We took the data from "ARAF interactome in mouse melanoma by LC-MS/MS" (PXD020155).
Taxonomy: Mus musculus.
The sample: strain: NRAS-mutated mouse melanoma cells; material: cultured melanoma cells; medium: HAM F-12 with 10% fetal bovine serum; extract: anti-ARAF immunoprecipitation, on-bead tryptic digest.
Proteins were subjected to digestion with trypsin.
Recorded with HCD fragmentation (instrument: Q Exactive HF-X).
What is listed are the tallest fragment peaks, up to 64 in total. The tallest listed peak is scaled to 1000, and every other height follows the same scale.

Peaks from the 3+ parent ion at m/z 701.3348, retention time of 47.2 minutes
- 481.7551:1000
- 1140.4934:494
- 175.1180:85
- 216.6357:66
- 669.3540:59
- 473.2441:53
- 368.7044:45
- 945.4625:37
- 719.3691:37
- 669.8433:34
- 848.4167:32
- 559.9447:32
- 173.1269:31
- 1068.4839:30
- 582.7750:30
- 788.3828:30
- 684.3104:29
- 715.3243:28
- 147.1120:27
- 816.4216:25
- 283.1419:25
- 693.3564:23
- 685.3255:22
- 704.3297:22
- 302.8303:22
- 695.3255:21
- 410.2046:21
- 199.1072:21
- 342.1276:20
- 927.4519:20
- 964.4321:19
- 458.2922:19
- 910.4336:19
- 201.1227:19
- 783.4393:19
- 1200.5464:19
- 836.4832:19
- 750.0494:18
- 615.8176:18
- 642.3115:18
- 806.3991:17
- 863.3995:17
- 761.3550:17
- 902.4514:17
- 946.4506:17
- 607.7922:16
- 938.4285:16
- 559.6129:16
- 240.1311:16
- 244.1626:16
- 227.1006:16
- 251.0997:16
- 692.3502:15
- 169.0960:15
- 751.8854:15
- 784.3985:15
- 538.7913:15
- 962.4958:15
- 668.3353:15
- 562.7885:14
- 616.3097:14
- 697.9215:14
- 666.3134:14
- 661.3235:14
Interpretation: YFDRINESDPEYLRER 0.90
Formula: C92H136N26O31
Calculated mass: 2100.9865 Da
Precursor error: -1.9 ppm
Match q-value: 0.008
Source protein: Gamma-adducin (Add3, Q9QYB5)
Location: 24-39
Measured neutral mass: 2100.983 Da
Stretches of unproven order: Y1-D3, R4-I5, N6-E7, S8-D9, P10-E11, Y12-E15
Labelled peaks:
y7++	481.76
b9+	1140.49
y1+	175.12
y7-NH3++	473.24
y5++	368.70
y7-NH3+	945.46
y5-NH3+	719.37
y6-NH3+	848.42
y13+++ 13C	559.94
y9++	582.78
internal-PEYLRE	788.38
a2+	283.14
y11++	704.33
p-H2O+++	695.33
internal-PE-CO	199.11
internal-DPE	342.13
b15++	964.43
a7+	910.43
b7+	938.43
y13+++	559.61
internal-PE	227.10
y7+	962.50